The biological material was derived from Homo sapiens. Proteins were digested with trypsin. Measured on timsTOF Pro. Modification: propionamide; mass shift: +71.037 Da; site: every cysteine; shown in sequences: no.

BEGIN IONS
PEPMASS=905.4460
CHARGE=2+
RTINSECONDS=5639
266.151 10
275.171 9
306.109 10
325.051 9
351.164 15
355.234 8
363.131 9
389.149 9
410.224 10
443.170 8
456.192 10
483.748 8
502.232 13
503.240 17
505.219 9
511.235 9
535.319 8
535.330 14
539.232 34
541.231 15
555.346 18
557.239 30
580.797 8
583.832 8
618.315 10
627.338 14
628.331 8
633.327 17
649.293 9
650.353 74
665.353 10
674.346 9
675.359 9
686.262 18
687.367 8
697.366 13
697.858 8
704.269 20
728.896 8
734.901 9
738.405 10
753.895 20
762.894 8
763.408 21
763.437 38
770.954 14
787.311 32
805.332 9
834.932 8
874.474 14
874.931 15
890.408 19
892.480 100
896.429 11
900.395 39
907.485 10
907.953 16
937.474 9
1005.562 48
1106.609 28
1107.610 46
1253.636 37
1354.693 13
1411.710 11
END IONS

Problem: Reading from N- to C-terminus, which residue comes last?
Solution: That is lysine (K).

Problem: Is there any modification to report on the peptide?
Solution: Yes, specifically cyclisation to pyroglutamate on the N-terminus and oxidation on M6.

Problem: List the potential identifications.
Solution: [-17.0265]-QCIGTM[+15.9949]TIEIDFLQK
Conf.: near certain
Close rivals: nothing close

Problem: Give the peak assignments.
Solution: 275.17 y2+ | 306.11 int. GTM[+15.9949] | 456.19 b4+ | 535.32 y4+ | 539.23 b5-H2O+ | 557.24 b5+ | 618.32 y10-H2O++ | 633.33 y5-NH3+ | 650.35 y5+ | 686.26 b6-H2O+ | 697.37 y12-H2O++ | 697.86 y12-NH3++ | 704.27 b6+ | 753.90 y13-H2O++ | 762.89 y13++ | 763.44 y6+ | 787.31 b7-H2O+ | 805.33 b7+ | 874.47 y7-H2O+ | 892.48 y7+ | 896.43 prec-H2O++ | 900.40 b8-H2O+ | 1005.56 y8+ | 1106.61 y9+ | 1253.64 y10+ | 1354.69 y11+ | 1411.71 y12+

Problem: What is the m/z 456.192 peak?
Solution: mz=456.192; ion=b4+; description=the first 4 residues (QCIG), charge 1+